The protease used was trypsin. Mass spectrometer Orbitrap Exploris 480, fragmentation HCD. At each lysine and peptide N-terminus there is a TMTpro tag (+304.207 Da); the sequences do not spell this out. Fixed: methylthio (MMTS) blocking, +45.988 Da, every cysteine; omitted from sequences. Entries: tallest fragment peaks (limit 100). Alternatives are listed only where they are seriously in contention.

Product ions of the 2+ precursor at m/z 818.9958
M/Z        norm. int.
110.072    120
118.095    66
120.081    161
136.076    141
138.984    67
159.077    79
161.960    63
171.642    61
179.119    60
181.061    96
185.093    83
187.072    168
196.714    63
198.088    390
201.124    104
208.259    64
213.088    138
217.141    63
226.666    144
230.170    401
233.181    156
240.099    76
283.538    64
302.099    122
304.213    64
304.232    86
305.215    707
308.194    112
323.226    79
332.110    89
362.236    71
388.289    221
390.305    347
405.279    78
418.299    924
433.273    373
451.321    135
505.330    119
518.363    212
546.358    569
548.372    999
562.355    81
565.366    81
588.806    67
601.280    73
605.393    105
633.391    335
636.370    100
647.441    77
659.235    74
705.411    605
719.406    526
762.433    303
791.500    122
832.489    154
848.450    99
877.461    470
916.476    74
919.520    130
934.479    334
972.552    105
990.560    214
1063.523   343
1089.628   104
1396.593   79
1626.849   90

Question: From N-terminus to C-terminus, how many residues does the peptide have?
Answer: Number of residues: 9.

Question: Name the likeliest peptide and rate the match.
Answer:
1. LWDISAVPK [99%]

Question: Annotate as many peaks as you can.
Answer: y2 548.37, b1 418.30, cleaved tag 305.22, b3 719.41, a1 390.31, b6 990.56, b4 832.49, y1 451.32, b5 919.52, b6-H2O 972.55, b7 1089.63, y3 647.44

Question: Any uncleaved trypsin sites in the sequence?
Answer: Zero missed sites.